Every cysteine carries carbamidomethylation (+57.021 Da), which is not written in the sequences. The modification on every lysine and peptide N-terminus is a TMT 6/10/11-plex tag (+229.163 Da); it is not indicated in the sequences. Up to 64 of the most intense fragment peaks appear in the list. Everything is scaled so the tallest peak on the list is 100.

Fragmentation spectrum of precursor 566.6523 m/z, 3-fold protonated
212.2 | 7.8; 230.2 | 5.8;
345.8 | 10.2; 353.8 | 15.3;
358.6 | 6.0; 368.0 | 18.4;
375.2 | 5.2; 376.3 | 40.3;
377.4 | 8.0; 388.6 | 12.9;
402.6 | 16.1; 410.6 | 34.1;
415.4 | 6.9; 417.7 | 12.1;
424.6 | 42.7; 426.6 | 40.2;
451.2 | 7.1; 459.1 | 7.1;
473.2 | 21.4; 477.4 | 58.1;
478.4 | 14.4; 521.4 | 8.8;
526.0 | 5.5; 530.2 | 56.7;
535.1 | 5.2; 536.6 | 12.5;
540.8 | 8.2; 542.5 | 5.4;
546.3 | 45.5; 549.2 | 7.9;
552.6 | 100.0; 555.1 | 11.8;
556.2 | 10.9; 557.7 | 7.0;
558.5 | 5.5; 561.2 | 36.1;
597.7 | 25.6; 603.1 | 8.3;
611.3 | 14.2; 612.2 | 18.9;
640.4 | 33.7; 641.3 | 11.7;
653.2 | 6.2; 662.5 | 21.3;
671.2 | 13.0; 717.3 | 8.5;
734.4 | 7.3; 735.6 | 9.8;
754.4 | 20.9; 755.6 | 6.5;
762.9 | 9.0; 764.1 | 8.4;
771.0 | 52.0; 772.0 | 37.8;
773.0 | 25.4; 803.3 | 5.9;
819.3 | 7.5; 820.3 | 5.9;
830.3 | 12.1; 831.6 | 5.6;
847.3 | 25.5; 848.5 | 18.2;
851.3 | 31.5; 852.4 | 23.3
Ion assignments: {"376.3": "y1 +K", "477.4": "y2 +T", "640.4": "y3 +Y", "754.4": "y4 +N", "851.3": "y5 +P", "426.6": "y5^2+", "473.2": "b2 +RS", "734.4": "b4 +CT", "368.0": "b4^2+", "847.3": "b5 +L", "424.6": "b5^2+", "530.2": "b7^2+ +PN", "611.3": "b8^2+ +Y", "717.3": "b4-NH3", "377.4": "y1 isotope", "478.4": "y2 isotope", "641.3": "y3 isotope", "755.6": "y4 isotope"}
Peptide call: RSCTLPNYTK - 99%
Error: +0.9 ppm
Share of listed intensity explained: 39%
Cleavages seen: 7 of 9

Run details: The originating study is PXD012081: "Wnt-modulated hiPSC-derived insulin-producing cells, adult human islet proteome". The sample was obtained from Homo sapiens. Sample details: run type: fraction series; material: hiPSC-derived pancreatic endocrine cells and adult pancreatic islets (mixed in TMT pool); extract: basic pH reversed-phase peptide fraction. Protease: trypsin. Setup: Orbitrap Fusion, CID. Fragment m/z values are accurate only to about 0.5.